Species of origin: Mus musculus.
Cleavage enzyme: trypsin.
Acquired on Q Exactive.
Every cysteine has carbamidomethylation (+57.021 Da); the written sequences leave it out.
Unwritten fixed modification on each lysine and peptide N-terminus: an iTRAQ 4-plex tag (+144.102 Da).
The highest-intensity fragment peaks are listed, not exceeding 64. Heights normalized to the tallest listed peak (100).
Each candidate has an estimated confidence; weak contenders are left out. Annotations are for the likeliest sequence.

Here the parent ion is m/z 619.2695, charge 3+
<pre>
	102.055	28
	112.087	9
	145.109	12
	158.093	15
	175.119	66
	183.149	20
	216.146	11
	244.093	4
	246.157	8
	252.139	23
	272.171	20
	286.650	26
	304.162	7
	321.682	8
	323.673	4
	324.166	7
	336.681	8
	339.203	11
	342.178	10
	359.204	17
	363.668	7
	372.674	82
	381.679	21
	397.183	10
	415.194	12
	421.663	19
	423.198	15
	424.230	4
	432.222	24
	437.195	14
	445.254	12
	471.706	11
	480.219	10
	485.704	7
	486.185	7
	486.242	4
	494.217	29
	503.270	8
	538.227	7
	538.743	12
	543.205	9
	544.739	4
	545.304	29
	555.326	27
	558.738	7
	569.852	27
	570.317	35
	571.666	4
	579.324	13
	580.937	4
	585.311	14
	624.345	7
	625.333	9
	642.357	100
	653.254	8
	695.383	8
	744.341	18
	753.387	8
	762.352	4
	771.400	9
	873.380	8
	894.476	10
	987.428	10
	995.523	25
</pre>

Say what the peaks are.
102.055 E immonium, 112.087 R-NH3 immonium, 145.109 tag ion, 158.093 y(1)-NH3, 175.119 y(1), 244.093 internal EN, 252.139 b(3)^2+, 286.650 b(4)-H3PO4^2+, 304.162 y(2), 321.682 y(5)^2+, 339.203 internal PIQ, 372.674 b(6)-H3PO4^2+, 415.194 y(3)-NH3, 421.663 b(6)^2+, 432.222 y(3), 437.195 b(7)-H3PO4^2+, 486.185 b(7)^2+, 486.242 b(3)-NH3, 494.217 b(8)-H3PO4^2+, 503.270 b(3), 543.205 b(8)^2+, 545.304 y(4), 558.738 b(9)-H3PO4^2+, 624.345 y(5)-H2O, 625.333 y(5)-NH3, 642.357 y(5), 744.341 b(6)-H3PO4, 753.387 y(6)-H2O, 771.400 y(6), 873.380 b(7)-H3PO4, 987.428 b(8)-H3PO4

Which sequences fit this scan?
SRDS(ph)GDENEPIQER, probability 0.99

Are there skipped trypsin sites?
1 skipped, after R2.

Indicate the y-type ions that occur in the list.
y1, y2, y3, y4, y5 and y6.

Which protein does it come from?
Palladin (Palld, Q9ET54), residues 1143 to 1156 (not unique: other genes encoding it, 1).

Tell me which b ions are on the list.
b3, b6, b7 and b8.